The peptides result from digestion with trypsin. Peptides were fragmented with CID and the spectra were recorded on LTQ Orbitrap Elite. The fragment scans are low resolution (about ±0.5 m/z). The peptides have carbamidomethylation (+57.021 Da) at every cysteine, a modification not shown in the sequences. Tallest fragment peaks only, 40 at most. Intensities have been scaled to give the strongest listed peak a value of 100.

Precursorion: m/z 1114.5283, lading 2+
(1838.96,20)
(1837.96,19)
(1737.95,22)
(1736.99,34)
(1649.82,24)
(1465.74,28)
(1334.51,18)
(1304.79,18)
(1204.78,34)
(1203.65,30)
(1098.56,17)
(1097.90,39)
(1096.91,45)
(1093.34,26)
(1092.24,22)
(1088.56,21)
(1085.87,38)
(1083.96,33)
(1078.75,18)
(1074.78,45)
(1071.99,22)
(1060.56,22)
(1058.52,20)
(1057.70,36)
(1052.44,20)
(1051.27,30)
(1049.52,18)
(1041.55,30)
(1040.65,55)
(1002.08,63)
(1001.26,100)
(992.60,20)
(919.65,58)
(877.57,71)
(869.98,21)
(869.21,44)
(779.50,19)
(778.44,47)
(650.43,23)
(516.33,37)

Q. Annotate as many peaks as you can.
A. 516.33 = y5, 778.44 = y7 +FD, 877.57 = y8 +V, 1040.65 = y9 +Y, 1203.65 = y10 +Y, 1304.79 = y11 +T, 1649.82 = y14 +GQC, 1736.99 = y15 +S, 869.21 = y15++, 1837.96 = y16 +T, 919.65 = y16++, 1001.26 = y17++ +Y, 1057.70 = y18++ +L, 1334.51 = b11-NH3, 779.50 = y7 13C, 1041.55 = y9 13C, 1737.95 = y15 13C, 1838.96 = y16 13C

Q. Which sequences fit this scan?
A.
1. NLYTSGQCTYYVFDRVGGK (prob. 0.99)

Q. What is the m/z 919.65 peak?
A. The ion y16++ gives the peak at m/z 919.65; it corresponds to the last 16 residues (TSGQCTYYVFDRVGGK), charge 2+.

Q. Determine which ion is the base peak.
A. What appears at m/z 1001.26 is y17++, namely the last 17 residues (YTSGQCTYYVFDRVGGK), charge 2+.